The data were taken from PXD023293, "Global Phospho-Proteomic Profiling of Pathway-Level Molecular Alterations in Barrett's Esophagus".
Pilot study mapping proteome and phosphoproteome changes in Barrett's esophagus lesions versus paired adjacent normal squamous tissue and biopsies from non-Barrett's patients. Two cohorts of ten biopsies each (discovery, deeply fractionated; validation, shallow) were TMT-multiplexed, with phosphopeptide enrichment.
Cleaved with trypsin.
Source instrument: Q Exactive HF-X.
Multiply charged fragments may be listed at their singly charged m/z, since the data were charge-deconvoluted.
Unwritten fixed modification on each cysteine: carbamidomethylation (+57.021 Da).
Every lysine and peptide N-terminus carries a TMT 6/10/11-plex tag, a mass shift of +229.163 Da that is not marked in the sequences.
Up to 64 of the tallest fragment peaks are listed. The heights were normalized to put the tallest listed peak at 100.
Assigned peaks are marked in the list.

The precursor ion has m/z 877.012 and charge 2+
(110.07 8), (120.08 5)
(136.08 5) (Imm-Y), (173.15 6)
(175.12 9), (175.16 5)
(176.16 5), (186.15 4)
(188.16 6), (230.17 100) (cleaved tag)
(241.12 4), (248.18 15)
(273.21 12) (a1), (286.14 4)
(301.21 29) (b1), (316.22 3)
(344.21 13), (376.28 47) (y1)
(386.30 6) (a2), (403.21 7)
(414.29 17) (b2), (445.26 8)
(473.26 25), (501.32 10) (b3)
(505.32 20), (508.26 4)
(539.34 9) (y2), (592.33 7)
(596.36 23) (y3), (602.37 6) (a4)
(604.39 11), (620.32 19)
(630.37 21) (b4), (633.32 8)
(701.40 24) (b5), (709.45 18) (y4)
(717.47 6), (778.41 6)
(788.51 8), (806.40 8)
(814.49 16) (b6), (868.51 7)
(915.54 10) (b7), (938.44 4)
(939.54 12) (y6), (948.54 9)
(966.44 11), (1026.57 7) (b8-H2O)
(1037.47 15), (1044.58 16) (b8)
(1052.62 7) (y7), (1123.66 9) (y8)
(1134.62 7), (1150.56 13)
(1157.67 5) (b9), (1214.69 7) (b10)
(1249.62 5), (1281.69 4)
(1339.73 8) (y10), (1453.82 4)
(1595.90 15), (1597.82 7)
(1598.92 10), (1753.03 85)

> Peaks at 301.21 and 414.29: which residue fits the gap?
The residue matching the gap of 113.08 is leucine or isoleucine (L/I), residue mass 113.08.

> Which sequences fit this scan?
{"ALSEALTELGYK": 0.99}

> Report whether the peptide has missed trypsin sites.
It has none.

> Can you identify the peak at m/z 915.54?
At m/z 915.54 the ion is b7, which denotes the first 7 residues (ALSEALT), charge 1+.

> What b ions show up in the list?
b1, b2, b3, b4, b5, b6, b7, b8, b9 and b10.